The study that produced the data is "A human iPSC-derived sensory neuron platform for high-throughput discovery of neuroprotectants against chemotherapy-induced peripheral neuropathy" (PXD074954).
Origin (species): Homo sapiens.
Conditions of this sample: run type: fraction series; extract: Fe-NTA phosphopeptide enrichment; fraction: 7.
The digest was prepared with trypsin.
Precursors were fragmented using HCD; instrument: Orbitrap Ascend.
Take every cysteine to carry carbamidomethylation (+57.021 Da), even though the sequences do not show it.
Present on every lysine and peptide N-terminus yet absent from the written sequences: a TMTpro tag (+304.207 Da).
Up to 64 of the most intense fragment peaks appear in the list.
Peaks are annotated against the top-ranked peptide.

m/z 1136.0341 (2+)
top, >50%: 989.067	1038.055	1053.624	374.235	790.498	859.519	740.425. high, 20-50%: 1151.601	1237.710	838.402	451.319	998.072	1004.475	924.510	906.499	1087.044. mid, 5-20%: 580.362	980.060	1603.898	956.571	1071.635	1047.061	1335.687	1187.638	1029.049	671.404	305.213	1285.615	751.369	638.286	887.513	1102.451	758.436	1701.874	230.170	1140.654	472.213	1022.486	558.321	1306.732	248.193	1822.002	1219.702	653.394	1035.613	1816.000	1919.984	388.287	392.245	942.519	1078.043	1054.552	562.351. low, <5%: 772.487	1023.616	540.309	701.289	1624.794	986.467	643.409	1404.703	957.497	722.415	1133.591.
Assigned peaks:
mz,ion
451.319,y1 +K
580.362,y2 +E
790.498,y4 +PL
957.497,y5 +S[Phospho]
1054.552,y6 +P
1151.601,y7 +P
1335.687,y9 +PS
472.213,b1 +S[Phospho]
562.351,y2-H2O
772.487,y4-H2O
859.519,y5-H3PO4
956.571,y6-H3PO4
1053.624,y7-H3PO4
1133.591,y7-H2O
1140.654,y8-H3PO4
1237.710,y9-H3PO4
1404.703,y10-H3PO4
1701.874,y13-H3PO4
558.321,b3-H3PO4
638.286,b3-H2O
671.404,b4-H3PO4
751.369,b4-H2O
838.402,b5-H3PO4
1022.486,b7-H3PO4
1102.451,b7-H2O
1087.044,parent-H3PO4²⁺
701.289,internal PPS[Phospho]PLE
305.213,tag ion
Peptide call: S[Phospho]PSLS[Phospho]PSPPS[Phospho]PLEK 0.99
Modified residues: phosphorylation on S1, phosphorylation on S5 and phosphorylation on S10
Chemical formula: C79[13C]14H156N17[15N]4O37P3
Calculated mass: 2270.0535 Da
Matched intensity: 46%
Cleavages seen: 8 of 13